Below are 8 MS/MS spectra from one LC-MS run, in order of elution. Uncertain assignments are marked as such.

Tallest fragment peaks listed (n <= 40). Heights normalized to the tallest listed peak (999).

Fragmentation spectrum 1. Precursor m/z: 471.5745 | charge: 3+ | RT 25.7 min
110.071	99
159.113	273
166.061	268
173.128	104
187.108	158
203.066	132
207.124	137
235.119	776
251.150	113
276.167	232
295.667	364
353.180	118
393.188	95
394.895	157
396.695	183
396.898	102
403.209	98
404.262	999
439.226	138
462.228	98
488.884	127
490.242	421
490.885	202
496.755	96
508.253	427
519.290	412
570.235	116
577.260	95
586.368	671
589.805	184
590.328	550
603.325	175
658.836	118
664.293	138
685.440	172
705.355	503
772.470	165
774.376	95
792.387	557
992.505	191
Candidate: SYRLTSDAEKSR (0.80)
Marked peaks: y5++ 295.67; y6++ 353.18; y7++ 396.70; y4 519.29; y5 590.33; b5-H2O 603.33; y6 705.36; y7-H2O 774.38; y7 792.39

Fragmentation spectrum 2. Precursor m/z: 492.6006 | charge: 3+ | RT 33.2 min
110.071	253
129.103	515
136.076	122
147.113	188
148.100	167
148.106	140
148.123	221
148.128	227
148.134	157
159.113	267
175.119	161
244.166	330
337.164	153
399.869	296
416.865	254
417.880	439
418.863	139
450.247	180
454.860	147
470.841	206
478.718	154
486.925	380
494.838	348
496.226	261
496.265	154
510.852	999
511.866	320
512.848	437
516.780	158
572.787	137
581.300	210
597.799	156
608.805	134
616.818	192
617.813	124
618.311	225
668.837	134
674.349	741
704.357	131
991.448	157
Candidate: KLNEYRLDEAPK (0.95)
Marked peaks: y1-H2O 129.10; immonium Y 136.08; y1 147.11; y2 244.17; parent-NH3+++ 486.93; y8++ 496.27; b8++ 516.78; b9-NH3++ 572.79; b9++ 581.30; y10-H2O++ 608.81; b10++ 616.82; y10++ 617.81; y11++ 674.35

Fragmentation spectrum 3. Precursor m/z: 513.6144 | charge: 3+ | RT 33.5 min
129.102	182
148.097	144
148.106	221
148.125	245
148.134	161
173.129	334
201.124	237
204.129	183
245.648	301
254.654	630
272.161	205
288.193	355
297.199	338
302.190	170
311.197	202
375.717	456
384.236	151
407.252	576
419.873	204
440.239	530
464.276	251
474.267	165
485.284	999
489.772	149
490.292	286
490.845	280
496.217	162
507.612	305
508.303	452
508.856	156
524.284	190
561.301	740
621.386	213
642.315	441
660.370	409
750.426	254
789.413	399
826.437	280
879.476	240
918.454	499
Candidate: unknown

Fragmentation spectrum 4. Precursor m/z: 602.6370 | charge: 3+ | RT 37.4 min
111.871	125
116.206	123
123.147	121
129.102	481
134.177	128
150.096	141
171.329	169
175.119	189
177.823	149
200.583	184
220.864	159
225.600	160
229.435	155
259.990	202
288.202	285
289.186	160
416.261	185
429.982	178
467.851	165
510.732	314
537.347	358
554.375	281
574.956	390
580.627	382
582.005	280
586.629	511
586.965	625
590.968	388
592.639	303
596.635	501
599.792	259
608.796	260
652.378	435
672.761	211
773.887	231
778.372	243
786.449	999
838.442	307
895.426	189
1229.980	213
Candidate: no peptide assigned

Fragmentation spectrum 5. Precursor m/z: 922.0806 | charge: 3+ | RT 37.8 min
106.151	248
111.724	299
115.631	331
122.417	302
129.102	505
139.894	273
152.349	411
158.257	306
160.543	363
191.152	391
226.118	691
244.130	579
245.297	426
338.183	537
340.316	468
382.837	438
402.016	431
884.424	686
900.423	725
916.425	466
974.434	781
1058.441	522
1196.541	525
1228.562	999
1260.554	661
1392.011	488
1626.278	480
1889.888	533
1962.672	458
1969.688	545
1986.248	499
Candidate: no confident match

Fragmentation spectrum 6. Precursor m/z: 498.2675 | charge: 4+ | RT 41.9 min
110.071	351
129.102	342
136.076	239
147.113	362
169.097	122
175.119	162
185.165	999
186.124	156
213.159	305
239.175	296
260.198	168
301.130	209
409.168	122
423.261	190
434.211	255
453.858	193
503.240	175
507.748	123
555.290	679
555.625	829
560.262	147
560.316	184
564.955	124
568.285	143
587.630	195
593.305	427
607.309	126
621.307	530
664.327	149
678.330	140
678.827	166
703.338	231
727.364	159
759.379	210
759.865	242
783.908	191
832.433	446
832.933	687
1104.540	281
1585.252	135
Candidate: unidentified

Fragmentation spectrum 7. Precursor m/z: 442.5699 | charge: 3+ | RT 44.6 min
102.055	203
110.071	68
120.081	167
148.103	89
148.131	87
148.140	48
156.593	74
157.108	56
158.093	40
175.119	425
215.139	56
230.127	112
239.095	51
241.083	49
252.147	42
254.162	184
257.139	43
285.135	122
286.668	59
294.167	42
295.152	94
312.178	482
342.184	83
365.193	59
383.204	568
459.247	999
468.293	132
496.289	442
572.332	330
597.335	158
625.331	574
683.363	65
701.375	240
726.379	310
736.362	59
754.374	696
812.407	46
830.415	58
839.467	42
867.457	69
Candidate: unknown

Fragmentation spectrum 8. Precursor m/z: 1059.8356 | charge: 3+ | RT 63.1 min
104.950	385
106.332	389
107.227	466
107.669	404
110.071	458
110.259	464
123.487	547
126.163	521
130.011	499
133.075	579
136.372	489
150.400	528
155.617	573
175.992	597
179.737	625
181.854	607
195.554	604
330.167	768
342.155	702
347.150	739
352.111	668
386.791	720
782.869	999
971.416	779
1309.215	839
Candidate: no peptide assigned

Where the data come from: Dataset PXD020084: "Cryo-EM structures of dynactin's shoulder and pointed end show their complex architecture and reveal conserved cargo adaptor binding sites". Taxonomy: Homo sapiens. Purified dynactin crosslinked with BS3, acetone precipitated, reduced, alkylated, Lys-C/trypsin digested; crosslinks enriched by SCX or peptide SEC fractionation; nanoLC on 50 cm EASY-Spray column, Orbitrap Fusion Lumos data-dependent acquisition. Conditions of this sample: run type: fraction series; material: purified dynactin complex from brain; treatment: BS3 crosslinking; dose: 1.5 mM BS3; time: 2 hours crosslinking at 4 °C; extract: strong cation exchange crosslink enrichment; fraction: SCX fractions 22-23. Proteolysis: trypsin. Tandem mass spectra were obtained on Orbitrap Fusion Lumos.